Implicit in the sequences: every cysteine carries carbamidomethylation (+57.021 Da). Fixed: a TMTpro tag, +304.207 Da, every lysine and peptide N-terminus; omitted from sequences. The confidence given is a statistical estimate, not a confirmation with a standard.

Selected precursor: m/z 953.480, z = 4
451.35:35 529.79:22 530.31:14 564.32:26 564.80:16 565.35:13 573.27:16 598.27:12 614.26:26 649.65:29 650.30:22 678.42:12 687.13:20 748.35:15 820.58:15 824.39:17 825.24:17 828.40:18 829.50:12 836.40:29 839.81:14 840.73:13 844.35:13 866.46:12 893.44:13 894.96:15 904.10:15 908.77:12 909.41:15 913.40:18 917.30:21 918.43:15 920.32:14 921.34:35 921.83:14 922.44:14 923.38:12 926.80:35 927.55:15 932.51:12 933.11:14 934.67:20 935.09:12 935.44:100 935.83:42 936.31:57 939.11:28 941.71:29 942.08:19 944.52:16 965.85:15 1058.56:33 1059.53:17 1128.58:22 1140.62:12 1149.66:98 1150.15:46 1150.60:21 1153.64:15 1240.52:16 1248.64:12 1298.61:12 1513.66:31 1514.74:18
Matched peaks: y1 (451.35), y3 (678.42), y7 (1058.56), y7++ (529.79), y8++ (573.27), y14++ (828.40), y20++ (1149.66), b5 (836.40), b9 (1298.61), b11 (1513.66), y6-NH3 (944.52), b7 or y8-NH3 (1128.58), y7 iso1 (1059.53), b11 iso1 (1514.74)
Proposed sequence: VDSTEYEVASQPEVETSPLGDGASPGPEQVK (fairly confident, 90%)
Calculated mass: 3809.8980 Da
Intensity explained: 27%
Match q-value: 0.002
Neutral mass: 3809.891 Da
Order taken from the database: V1-E5, Y6-A9, S10-Q11, P12-S17, P18-A23, P25-E28, Q29-V30

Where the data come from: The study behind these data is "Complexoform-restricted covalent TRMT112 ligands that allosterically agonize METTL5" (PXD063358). Source species: Homo sapiens. Sample details: strain: Ramos; material: cells; extract: streptavidin enrichment of probe-labelled proteins (protein-directed ABPP); method: TMT multiplex, MS3, Orbitrap; multiplexed conditions: DMSO or competitors FWG-1A, FWG-1B, FWG-2A, FWG-2B (50 µM, 3 h) followed by alkyne probes FWG-3A, FWG-3B, FWG-4A, FWG-4B (10 µM, 1 h); fraction: 04. Protein digestion was performed with trypsin. Tandem mass spectra were obtained by CID. Fragment tolerance: 0.5 m/z.